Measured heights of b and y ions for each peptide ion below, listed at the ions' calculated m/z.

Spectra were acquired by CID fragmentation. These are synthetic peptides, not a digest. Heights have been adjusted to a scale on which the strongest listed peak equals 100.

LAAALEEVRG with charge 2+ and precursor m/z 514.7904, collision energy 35
185.1284/11% b_2
232.1404/6% y_2
256.1656/13% b_3
327.2027/23% b_4
331.2088/10% y_3
351.6927/3% y_6++
387.2112/1% y_7++
422.7298/10% y_8++
440.2867/100% b_5
458.2484/3% y_9++
460.2514/13% y_4
477.2744/55% b_9++
569.3293/7% b_6
589.2940/39% y_5
698.3719/5% b_7
702.3781/27% y_6
773.4152/13% y_7
797.4404/6% b_8
844.4523/24% y_8
915.4894/2% y_9

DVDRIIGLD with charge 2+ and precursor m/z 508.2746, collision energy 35
215.1026/3% b_2
247.1288/3% y_2
304.1503/19% y_3
385.2138/6% b_7++
417.2344/11% y_4
441.7558/100% b_8++
486.2307/4% b_4
530.3184/1% y_5
599.3148/12% b_5
686.4196/1% y_6
712.3988/58% b_6
769.4203/20% b_7
801.4465/11% y_7
882.5043/18% b_8

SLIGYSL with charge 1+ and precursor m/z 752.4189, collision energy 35
219.1339/2% y_2
314.2074/4% b_3
371.2289/8% b_4
382.1973/13% y_3
439.2187/17% y_4
534.2922/100% b_5
552.3028/60% y_5
621.3243/66% b_6
665.3868/4% y_6

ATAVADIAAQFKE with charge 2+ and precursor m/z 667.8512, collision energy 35
244.1292/5% b_3
276.1554/47% y_2
343.1976/14% b_4
347.1819/2% y_6++
414.2347/16% b_5
423.2238/42% y_3
461.2375/9% y_8++
496.7560/2% y_9++
529.2617/23% b_6
546.2902/49% y_10++
551.2824/58% y_4
581.8088/9% y_11++
594.3246/44% b_12++
622.3195/86% y_5
632.3326/9% y_12++
642.3457/58% b_7
693.3566/53% y_6
713.3828/53% b_8
784.4199/44% b_9
806.4407/19% y_7
912.4785/51% b_10
921.4677/47% y_8
992.5048/65% y_9
1059.5470/100% b_11
1091.5731/16% y_10
1162.6102/9% y_11
1187.6418/21% b_12

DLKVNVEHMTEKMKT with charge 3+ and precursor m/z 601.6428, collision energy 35
229.1183/4% b_2
248.1605/7% y_2
357.2133/2% b_3
379.2010/4% y_3
434.7170/4% y_7++
456.2816/13% b_4
468.2509/49% b_8++
503.2464/27% y_8++
507.2959/11% y_4
533.7711/18% b_9++
567.7678/22% y_9++
570.3246/18% b_5
584.2950/18% b_10++
617.3019/4% y_10++
636.3385/7% y_5
648.8163/4% b_11++
669.3930/7% b_6
674.3234/36% y_11++
712.8638/9% b_12++
723.8576/100% y_12++
737.3862/27% y_6
778.3840/29% b_13++
787.9051/67% y_13++
798.4356/13% b_7
842.4315/22% b_14++
868.4267/20% y_7
935.4945/4% b_8
1005.4856/7% y_8

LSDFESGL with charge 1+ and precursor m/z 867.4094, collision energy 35
276.1554/2% y_3
316.1503/6% b_3
405.1980/11% y_4
463.2187/10% b_4
552.2664/17% y_5
592.2613/100% b_5
667.2933/23% y_6
679.2933/53% b_6
736.3148/74% b_7
754.3254/13% y_7

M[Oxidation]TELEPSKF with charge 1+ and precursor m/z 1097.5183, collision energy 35
378.1329/3% b_3
381.2133/4% y_3
478.2660/100% y_4
491.2170/4% b_4
607.3086/8% y_5
620.2596/22% b_5
720.3926/17% y_6
804.3444/3% b_7
849.4352/7% y_7
932.4393/8% b_8
950.4829/7% y_8

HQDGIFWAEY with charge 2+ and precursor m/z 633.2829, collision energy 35
182.0812/7% y_1
311.1237/12% y_2
381.1517/2% b_3
382.1609/25% y_3
442.7061/8% b_7++
478.2247/25% b_8++
542.7460/100% b_9++
551.2573/55% b_5
568.2402/29% y_4
698.3256/49% b_6
715.3086/36% y_5
884.4050/69% b_7
885.4141/24% y_7
955.4421/48% b_8
1084.4846/60% b_9

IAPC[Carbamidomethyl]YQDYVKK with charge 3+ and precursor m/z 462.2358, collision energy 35
185.1284/51% b_2
269.1734/1% y_4++
537.3395/3% y_4
552.2631/3% y_8++
600.7896/100% y_9++
636.3081/24% y_10++

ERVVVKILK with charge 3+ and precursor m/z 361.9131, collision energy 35
130.6021/2% y_2++
147.1128/23% y_1
187.1441/4% y_3++
193.1133/1% b_3++
242.6475/14% b_4++
251.1916/10% y_4++
260.1969/12% y_2
286.1510/6% b_2
292.1818/4% b_5++
300.7258/13% y_5++
350.2600/21% y_6++
356.2292/100% b_6++
373.2809/32% y_3
385.2194/20% b_3
399.7942/6% y_7++
412.7713/43% b_7++
469.3133/38% b_8++
477.8448/49% y_8++
484.2878/52% b_4
501.3759/28% y_4
583.3562/39% b_5
600.4443/16% y_5
711.4512/11% b_6
824.5353/3% b_7

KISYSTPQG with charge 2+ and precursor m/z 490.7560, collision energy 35
204.0979/3% y_2
242.1863/5% b_2
301.1506/70% y_3
329.2183/8% b_3
389.2107/3% b_7++
402.1983/24% y_4
453.2400/52% b_8++
579.3137/26% b_5
652.2937/10% y_6
680.3614/100% b_6
739.3257/10% y_7
777.4141/10% b_7

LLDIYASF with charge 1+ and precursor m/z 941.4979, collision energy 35
342.2024/6% b_3
455.2864/9% b_4
487.2187/8% y_4
600.3028/4% y_5
618.3497/28% b_5
689.3868/100% b_6
715.3297/20% y_6
776.4189/62% b_7
828.4138/2% y_7

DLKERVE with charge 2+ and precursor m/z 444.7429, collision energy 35
148.0604/1% y_1
229.1183/2% b_2
330.6874/37% y_5++
357.2133/4% b_3
371.2163/6% b_6++
387.2294/100% y_6++
403.2299/6% y_3
486.2558/2% b_4
532.2725/32% y_4
642.3569/2% b_5
660.3675/17% y_5
741.4254/3% b_6